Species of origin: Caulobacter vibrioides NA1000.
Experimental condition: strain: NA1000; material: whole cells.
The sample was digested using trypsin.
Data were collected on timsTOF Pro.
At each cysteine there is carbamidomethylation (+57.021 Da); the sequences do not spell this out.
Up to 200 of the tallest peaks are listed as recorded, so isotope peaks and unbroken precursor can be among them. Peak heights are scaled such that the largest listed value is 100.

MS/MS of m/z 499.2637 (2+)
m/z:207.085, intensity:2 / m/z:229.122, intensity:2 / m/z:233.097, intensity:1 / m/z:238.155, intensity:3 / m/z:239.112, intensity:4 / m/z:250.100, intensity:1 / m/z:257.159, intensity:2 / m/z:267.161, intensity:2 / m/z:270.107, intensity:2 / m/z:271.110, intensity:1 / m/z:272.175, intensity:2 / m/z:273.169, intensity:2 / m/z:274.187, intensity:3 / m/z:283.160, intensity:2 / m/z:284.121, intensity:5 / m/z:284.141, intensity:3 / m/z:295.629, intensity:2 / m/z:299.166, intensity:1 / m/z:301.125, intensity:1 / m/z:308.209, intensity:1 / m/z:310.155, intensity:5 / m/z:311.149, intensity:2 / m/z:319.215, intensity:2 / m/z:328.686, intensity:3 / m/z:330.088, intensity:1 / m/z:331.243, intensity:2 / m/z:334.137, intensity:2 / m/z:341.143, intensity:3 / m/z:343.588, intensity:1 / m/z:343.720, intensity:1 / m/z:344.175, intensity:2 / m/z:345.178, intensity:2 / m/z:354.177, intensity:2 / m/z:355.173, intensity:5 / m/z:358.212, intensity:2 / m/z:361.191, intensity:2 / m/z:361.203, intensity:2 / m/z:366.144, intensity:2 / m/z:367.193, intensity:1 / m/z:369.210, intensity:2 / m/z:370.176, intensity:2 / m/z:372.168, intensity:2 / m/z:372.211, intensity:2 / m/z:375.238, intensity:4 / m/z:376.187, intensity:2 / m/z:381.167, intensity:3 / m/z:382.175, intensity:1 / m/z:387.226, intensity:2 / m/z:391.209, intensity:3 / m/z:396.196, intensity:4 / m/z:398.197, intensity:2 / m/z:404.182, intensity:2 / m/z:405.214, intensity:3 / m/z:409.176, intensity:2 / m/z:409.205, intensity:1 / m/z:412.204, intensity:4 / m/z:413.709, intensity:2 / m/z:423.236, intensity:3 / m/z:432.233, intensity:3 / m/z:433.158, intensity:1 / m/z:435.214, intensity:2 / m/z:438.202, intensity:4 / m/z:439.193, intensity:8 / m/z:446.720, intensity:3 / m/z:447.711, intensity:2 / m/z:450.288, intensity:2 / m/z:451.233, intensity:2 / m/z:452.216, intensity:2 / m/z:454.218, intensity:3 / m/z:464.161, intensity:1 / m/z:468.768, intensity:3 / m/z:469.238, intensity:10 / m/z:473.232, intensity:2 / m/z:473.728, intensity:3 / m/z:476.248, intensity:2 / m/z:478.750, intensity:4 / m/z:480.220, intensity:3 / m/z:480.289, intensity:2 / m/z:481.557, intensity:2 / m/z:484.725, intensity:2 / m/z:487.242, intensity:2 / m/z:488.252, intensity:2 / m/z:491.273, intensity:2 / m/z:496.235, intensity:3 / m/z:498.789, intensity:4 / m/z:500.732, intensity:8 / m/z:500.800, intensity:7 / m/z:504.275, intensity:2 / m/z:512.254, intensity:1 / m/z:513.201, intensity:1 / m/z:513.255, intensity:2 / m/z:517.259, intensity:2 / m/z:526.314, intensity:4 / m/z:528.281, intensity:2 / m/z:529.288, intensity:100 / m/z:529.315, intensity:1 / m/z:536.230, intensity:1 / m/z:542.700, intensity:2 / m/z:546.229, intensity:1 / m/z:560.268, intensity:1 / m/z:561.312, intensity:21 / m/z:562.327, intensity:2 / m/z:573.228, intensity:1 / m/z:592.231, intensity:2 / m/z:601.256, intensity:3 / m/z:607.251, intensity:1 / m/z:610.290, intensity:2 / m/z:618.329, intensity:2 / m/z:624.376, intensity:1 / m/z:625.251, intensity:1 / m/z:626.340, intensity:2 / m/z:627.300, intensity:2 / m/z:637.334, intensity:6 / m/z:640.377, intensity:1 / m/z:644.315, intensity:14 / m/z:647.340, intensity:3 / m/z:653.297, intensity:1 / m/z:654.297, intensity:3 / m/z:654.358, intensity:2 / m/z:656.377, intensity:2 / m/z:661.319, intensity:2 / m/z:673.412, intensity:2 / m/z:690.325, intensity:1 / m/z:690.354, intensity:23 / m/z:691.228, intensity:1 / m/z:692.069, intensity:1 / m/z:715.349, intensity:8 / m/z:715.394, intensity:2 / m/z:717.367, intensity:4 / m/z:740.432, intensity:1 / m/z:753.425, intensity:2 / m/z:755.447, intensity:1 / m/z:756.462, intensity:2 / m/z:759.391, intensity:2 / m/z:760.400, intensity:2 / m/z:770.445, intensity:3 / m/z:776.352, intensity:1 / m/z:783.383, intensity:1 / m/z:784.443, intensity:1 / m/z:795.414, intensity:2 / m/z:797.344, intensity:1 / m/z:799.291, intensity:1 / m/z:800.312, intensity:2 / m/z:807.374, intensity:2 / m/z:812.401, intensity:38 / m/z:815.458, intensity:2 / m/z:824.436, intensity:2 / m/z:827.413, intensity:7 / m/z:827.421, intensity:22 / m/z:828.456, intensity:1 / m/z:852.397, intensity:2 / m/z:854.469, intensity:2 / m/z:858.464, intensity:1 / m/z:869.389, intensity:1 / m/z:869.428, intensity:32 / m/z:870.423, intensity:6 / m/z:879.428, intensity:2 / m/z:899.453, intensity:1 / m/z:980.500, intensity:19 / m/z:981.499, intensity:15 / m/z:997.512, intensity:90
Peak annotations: 284.121 = internal PAD; 341.143 = internal GPAD; 344.175 = y2-NH3; 355.173 = internal PAW; 361.203 = y2; 398.197 = y7-NH3 2+; 412.204 = b8 2+; 432.233 = y3; 435.214 = y8 2+; 451.233 = b5-H2O; 452.216 = b5-NH3; 469.238 = b5; 512.254 = y4-NH3; 529.288 = y4; 637.334 = b7; 644.315 = y5; 715.349 = y6; 812.401 = y7; 852.397 = y8-NH3; 869.428 = y8; 997.512 = prec
Peptide call: KGPADPAWR, firm
Calculated monoisotopic mass: 996.5141 Da | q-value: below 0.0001 | Organism: Caulobacter vibrioides | Order not fixed by the main ion series: none
Looks chimeric with: TAHEWTVR (2+), giving 274.187 = y2; 439.193 = b4; 561.312 = y4; 690.354 = y5; 827.413 = y6